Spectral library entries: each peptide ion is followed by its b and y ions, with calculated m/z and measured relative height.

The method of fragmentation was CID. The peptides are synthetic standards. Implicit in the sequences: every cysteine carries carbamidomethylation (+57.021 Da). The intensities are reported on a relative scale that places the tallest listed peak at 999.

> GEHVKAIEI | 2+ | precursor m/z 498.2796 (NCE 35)
BEGIN PEAKS
187.071|16 (b2)
212.103|2 (b4++)
261.145|48 (y2)
276.150|4 (b5++)
287.184|2 (y5++)
311.669|10 (b6++)
324.130|137 (b3)
336.718|2 (y6++)
368.211|42 (b7++)
374.229|22 (y3)
405.248|999 (y7++)
423.199|143 (b4)
432.732|452 (b8++)
445.266|25 (y4)
551.294|41 (b5)
573.361|198 (y5)
622.331|62 (b6)
672.429|209 (y6)
735.415|365 (b7)
809.488|50 (y7)
864.457|145 (b8)
938.531|1 (y8)
END PEAKS

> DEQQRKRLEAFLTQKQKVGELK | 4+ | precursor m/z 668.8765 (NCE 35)
BEGIN PEAKS
195.123|1 (y3++)
225.146|3 (y6+++)
245.077|5 (b2)
260.197|125 (y2)
262.468|3 (b6+++)
273.168|1 (y5++)
310.531|2 (y8+++)
329.151|1 (b5++)
337.216|4 (y6++)
352.197|4 (b8+++)
353.217|1 (y9+++)
373.135|4 (b3)
389.239|4 (y3)
393.199|13 (b6++)
395.211|3 (b9+++)
401.245|4 (y7++)
418.890|2 (b10+++)
446.261|39 (y4)
465.293|26 (y8++)
467.913|9 (b11+++)
471.249|25 (b7++)
501.194|3 (b4)
505.607|9 (b12+++)
527.791|22 (b8++)
529.322|11 (y9++)
539.290|27 (b13+++)
540.310|8 (y14+++)
545.329|85 (y5)
592.313|69 (b9++)
624.674|30 (b15+++)
627.831|41 (b10++)
657.295|64 (b5)
672.737|5 (y17+++)
673.424|26 (y6)
701.365|88 (b11++)
709.922|96 (y12++)
710.059|96 (b17+++)
724.771|22 (y18+++)
743.082|99 (b18+++)
745.440|39 (y13++)
757.907|160 (b12++)
762.089|34 (b19+++)
767.457|128 (y19+++)
785.390|64 (b6)
801.483|128 (y7)
805.103|999 (b20+++)
808.431|108 (b13++)
809.962|42 (y14++)
842.798|424 (b21+++)
853.157|3 (y21+++)
872.460|280 (b14++)
929.578|79 (y8)
936.508|234 (b15++)
941.491|3 (b7)
944.554|4 (y16++)
1000.537|47 (b16++)
1054.575|1 (b8)
1057.636|15 (y9)
1064.585|17 (b17++)
1086.652|5 (y18++)
1114.119|1 (b18++)
1142.630|4 (b19++)
1150.682|7 (y19++)
1158.684|5 (y10)
1183.618|4 (b9)
1214.711|1 (y20++)
1263.693|1 (b21++)
1271.768|1 (y11)
1279.232|1 (y21++)
END PEAKS

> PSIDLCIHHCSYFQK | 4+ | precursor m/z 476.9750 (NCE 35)
BEGIN PEAKS
138.089|4 (y2++)
147.113|48 (y1)
185.092|121 (b2)
211.624|126 (y3++)
275.171|122 (y2)
293.155|42 (y4++)
298.176|76 (b3)
323.813|10 (y7+++)
336.671|22 (y5++)
358.511|148 (b9+++)
369.499|93 (y8+++)
407.194|61 (y9+++)
411.855|219 (b10+++)
413.203|702 (b4)
416.687|322 (y6++)
422.240|411 (y3)
440.866|796 (b11+++)
460.538|363 (y10+++)
468.734|999 (b8++)
498.232|780 (y11+++)
526.287|146 (b5)
536.575|378 (y12+++)
537.263|437 (b9++)
544.243|133 (b13+++)
553.745|394 (y8++)
574.269|437 (y13+++)
585.303|332 (y4)
603.280|376 (y14+++)
610.287|563 (y9++)
617.279|147 (b10++)
660.795|42 (b11++)
672.335|169 (y5)
686.318|261 (b6)
690.303|403 (y10++)
742.326|160 (b12++)
746.845|68 (y11++)
799.402|19 (b7)
815.861|119 (b13++)
832.366|86 (y6)
936.461|52 (b8)
969.425|77 (y7)
END PEAKS

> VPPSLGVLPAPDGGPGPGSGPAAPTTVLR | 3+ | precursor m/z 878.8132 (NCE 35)
BEGIN PEAKS
288.203|15 (y2)
294.181|3 (b3)
295.187|9 (y5++)
381.213|15 (b4)
387.271|12 (y3)
463.277|83 (y9++)
488.319|21 (y4)
491.788|17 (y10++)
494.297|39 (b5)
551.319|51 (b6)
589.367|15 (y5)
612.341|134 (y13++)
650.387|390 (b7)
686.420|391 (y6)
689.378|245 (y15++)
717.889|47 (y16++)
746.399|120 (y17++)
757.457|61 (y7)
763.471|624 (b8)
828.494|49 (y8)
852.439|668 (y19++)
860.524|165 (b9)
925.547|235 (y9)
931.561|318 (b10)
936.484|999 (y21++)
982.568|201 (y10)
993.026|621 (y22++)
1028.614|15 (b11)
1042.560|48 (y23++)
1069.600|58 (y11)
1071.071|75 (y24++)
1126.621|17 (y12)
1127.613|28 (y25++)
1143.641|57 (b12)
1200.662|31 (b13)
1223.674|44 (y13)
1257.684|103 (b14)
1280.696|16 (y14)
1377.749|18 (y15)
1411.758|55 (b16)
1434.770|4 (y16)
1491.791|7 (y17)
1565.832|11 (b18)
1606.818|1 (y18)
1652.864|7 (b19)
1709.886|16 (b20)
1949.013|3 (b23)
END PEAKS

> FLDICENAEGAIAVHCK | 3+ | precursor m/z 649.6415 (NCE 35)
BEGIN PEAKS
261.160|42 (b2)
272.139|9 (y4++)
307.143|11 (y2)
364.200|7 (y6++)
376.187|61 (b3)
399.718|10 (y7++)
428.229|13 (y8++)
444.202|28 (y3)
489.271|32 (b4)
528.269|11 (y10++)
543.271|33 (y4)
585.290|37 (y11++)
614.308|62 (y5)
649.812|1 (y12++)
727.392|34 (y6)
729.827|306 (y13++)
786.369|185 (y14++)
798.429|29 (y7)
820.891|11 (b15++)
843.882|999 (y15++)
855.451|20 (y8)
892.387|11 (b7)
900.906|81 (b16++)
984.493|10 (y9)
1055.530|12 (y10)
1092.467|6 (b9)
1149.488|4 (b10)
1169.573|8 (y11)
1220.525|9 (b11)
END PEAKS

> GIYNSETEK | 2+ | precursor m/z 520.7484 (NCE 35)
BEGIN PEAKS
147.113|2 (y1)
171.113|143 (b2)
276.155|19 (y2)
297.142|1 (y5++)
334.176|102 (b3)
354.164|3 (y6++)
377.203|68 (y3)
435.696|817 (y7++)
448.219|75 (b4)
492.238|20 (y8++)
506.246|70 (y4)
535.251|29 (b5)
593.278|226 (y5)
664.294|33 (b6)
707.321|363 (y6)
765.341|15 (b7)
870.384|999 (y7)
894.384|30 (b8)
END PEAKS

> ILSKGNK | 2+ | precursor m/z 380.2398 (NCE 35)
BEGIN PEAKS
147.113|380 (y1)
227.175|323 (b2)
250.166|70 (b5++)
261.156|104 (y2)
267.156|175 (y5++)
307.187|105 (b6++)
314.207|256 (b3)
318.177|232 (y3)
323.698|403 (y6++)
446.272|100 (y4)
499.324|76 (b5)
533.304|999 (y5)
613.367|237 (b6)
646.388|245 (y6)
END PEAKS

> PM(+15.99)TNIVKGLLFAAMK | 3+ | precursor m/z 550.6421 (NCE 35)
BEGIN PEAKS
175.099|54 (y3++)
245.095|179 (b2)
278.153|85 (y2)
284.152|73 (y5++)
340.694|52 (y6++)
346.143|90 (b3)
349.190|57 (y3)
397.236|47 (y7++)
420.228|372 (y4)
460.186|228 (b4)
485.773|254 (b9++)
489.794|619 (y9++)
539.328|404 (y10++)
542.315|785 (b10++)
567.296|437 (y5)
573.270|580 (b5)
595.870|72 (y11++)
615.849|63 (b11++)
651.368|17 (b12++)
652.892|168 (y12++)
672.339|627 (b6)
680.380|473 (y6)
686.886|117 (b13++)
703.415|691 (y13++)
752.407|182 (b14++)
776.933|665 (y14++)
793.464|152 (y7)
800.433|139 (b7)
850.486|999 (y8)
857.455|99 (b8)
970.539|59 (b9)
978.581|252 (y9)
1077.649|35 (y10)
1083.623|7 (b10)
1230.692|3 (b11)
1372.766|7 (b13)
END PEAKS

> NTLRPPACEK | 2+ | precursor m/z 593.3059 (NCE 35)
BEGIN PEAKS
216.098|65 (b2)
276.155|74 (y2)
291.672|4 (b5++)
302.642|1 (y5++)
329.182|36 (b3)
340.198|5 (b6++)
351.168|6 (y6++)
375.716|12 (b7++)
429.219|22 (y7++)
436.186|120 (y3)
455.732|21 (b8++)
485.283|999 (b4)
507.223|30 (y4)
520.253|40 (b9++)
536.284|153 (y9++)
582.336|45 (b5)
604.276|34 (y5)
679.389|4 (b6)
701.329|992 (y6)
750.426|201 (b7)
857.430|204 (y7)
910.456|217 (b8)
970.514|165 (y8)
1039.499|359 (b9)
1071.562|11 (y9)
END PEAKS

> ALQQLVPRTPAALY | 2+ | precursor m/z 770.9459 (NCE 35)
BEGIN PEAKS
295.165|20 (y2)
313.187|41 (b3)
366.202|5 (y3)
396.224|4 (y7++)
437.239|4 (y4)
441.246|22 (b4)
444.751|2 (y8++)
453.780|3 (b8++)
494.285|2 (y9++)
504.303|3 (b9++)
534.292|48 (y5)
552.830|4 (b10++)
554.330|55 (b5)
588.348|17 (b11++)
614.856|30 (y11++)
623.867|180 (b12++)
635.340|141 (y6)
653.398|249 (b6)
680.409|382 (b13++)
735.427|7 (y13++)
750.451|11 (b7)
791.441|22 (y7)
888.494|999 (y8)
906.552|15 (b8)
987.562|184 (y9)
1007.600|71 (b9)
1100.646|73 (y10)
1104.652|1 (b10)
1175.690|16 (b11)
1228.705|43 (y11)
1246.727|40 (b12)
1356.763|1 (y12)
1359.811|4 (b13)
END PEAKS

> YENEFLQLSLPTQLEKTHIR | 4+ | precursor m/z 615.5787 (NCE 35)
BEGIN PEAKS
175.119|6 (y1)
176.108|1 (y4+++)
213.135|3 (y3++)
218.806|2 (y5+++)
261.821|1 (y6+++)
288.203|13 (y2)
293.113|57 (b2)
327.706|8 (y5++)
342.201|3 (y8+++)
375.884|1 (y9+++)
392.227|5 (y6++)
407.156|23 (b3)
408.235|79 (y10+++)
425.262|33 (y3)
445.930|42 (y11+++)
448.769|6 (y7++)
474.940|48 (y12+++)
512.635|184 (y13+++)
512.799|184 (y8++)
526.310|64 (y4)
536.199|51 (b4)
555.321|91 (y14+++)
593.016|57 (y15+++)
642.039|40 (y16+++)
654.405|63 (y5)
668.391|304 (y11++)
683.267|162 (b5)
685.053|40 (y17+++)
711.907|999 (y12++)
723.067|351 (y18+++)
724.704|9 (b18+++)
762.399|15 (b19+++)
766.081|36 (y19+++)
768.449|647 (y13++)
783.447|50 (y6)
796.351|90 (b6)
832.478|155 (y14++)
889.020|13 (y15++)
896.531|43 (y7)
924.410|228 (b7)
962.554|21 (y16++)
967.499|1 (b16++)
1018.023|4 (b17++)
1024.590|8 (y8)
1037.494|23 (b8)
1086.552|1 (b18++)
1124.526|27 (b9)
1125.637|13 (y9)
1237.610|4 (b10)
END PEAKS

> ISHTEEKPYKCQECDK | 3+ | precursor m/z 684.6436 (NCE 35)
BEGIN PEAKS
201.123|5 (b2)
262.140|7 (y2)
276.110|22 (y4++)
338.182|63 (b3)
340.139|4 (y5++)
413.209|9 (b7++)
420.155|20 (y6++)
422.170|69 (y3)
439.230|46 (b4)
461.735|12 (b8++)
484.202|28 (y7++)
543.267|26 (b9++)
551.213|58 (y4)
568.273|69 (b5)
607.314|100 (b10++)
614.260|205 (y9++)
678.308|190 (y10++)
679.272|43 (y5)
687.330|3 (b11++)
697.315|91 (b6)
742.829|186 (y11++)
751.359|38 (b12++)
807.350|394 (y12++)
815.880|82 (b13++)
825.410|46 (b7)
839.302|144 (y6)
857.874|999 (y13++)
895.895|32 (b14++)
922.463|10 (b8)
926.404|278 (y14++)
953.409|256 (b15++)
967.397|40 (y7)
969.920|97 (y15++)
1085.526|20 (b9)
1130.460|13 (y8)
1213.621|5 (b10)
1227.513|63 (y9)
1613.693|3 (y12)
END PEAKS

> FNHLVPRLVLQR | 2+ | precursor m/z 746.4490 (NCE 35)
BEGIN PEAKS
262.119|22 (b2)
303.178|26 (y2)
399.178|254 (b3)
416.262|33 (y3)
441.288|29 (y7++)
489.288|26 (b8++)
490.822|60 (y8++)
512.262|283 (b4)
515.330|39 (y4)
538.822|17 (b9++)
547.364|29 (y9++)
595.364|24 (b10++)
611.330|369 (b5)
615.893|311 (y10++)
628.414|135 (y5)
659.393|89 (b11++)
672.915|122 (y11++)
708.383|55 (b6)
784.515|7 (y6)
864.484|999 (b7)
881.568|192 (y7)
977.568|55 (b8)
980.636|95 (y8)
1076.636|276 (b9)
1093.720|43 (y9)
1189.720|104 (b10)
1230.779|28 (y10)
1317.779|415 (b11)
1344.822|47 (y11)
END PEAKS